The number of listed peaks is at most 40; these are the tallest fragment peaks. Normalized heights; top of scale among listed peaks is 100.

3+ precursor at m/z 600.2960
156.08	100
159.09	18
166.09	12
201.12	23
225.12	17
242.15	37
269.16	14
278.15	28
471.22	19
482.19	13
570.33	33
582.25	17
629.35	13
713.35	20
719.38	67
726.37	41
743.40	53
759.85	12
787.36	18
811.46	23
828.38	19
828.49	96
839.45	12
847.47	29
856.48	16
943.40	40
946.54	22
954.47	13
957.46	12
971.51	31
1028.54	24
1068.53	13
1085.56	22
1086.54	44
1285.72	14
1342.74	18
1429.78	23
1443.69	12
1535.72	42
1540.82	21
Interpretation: WRKGTNIDDIEDSIH, probability 0.99
Monoisotopic mass: 1797.8646 Da
Precursor error: +0.9 ppm
Intensity explained: 55%
Bond coverage: 9 of 14
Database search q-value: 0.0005
Protein: Ribosome biogenesis protein NOP53 (Y39B6A.33, Q9NEU5)
Position in protein: 20-34
Species: Caenorhabditis elegans
Residues the ladder does not order: W1-T5, I10-E11
Peak assignments:
y1	156.08
imm(W)	159.09
int. SI	201.12
y2	269.16
y4	471.22
y5-H2O	582.25
b5	629.35
y6	713.35
b6-NH3	726.37
b6	743.40
y7	828.38
a7	828.49
b7-NH3	839.45
b7	856.48
y8	943.40
b8	971.51
b9-H2O	1068.53
b9	1086.54
b12	1443.69

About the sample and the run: This one is from Caenorhabditis elegans. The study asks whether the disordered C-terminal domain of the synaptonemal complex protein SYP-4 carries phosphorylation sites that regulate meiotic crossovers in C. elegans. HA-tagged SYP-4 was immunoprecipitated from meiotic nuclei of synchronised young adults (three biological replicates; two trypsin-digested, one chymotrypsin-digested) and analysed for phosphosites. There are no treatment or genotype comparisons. Experimental condition: strain: syp-4::ha(ie29); gfp::cosa-1(meIs8); genotype: HA-tagged SYP-4, GFP-tagged COSA-1; material: meiotic nuclei from germline; time: young adult (48 hours after L1); medium: peptone-enriched nematode growth medium with E. coli OP50; treatment: bait: anti-HA antibody (SYP-4::HA); extract: anti-HA immunoprecipitation, in-gel digestion. The digesting enzyme was chymotrypsin.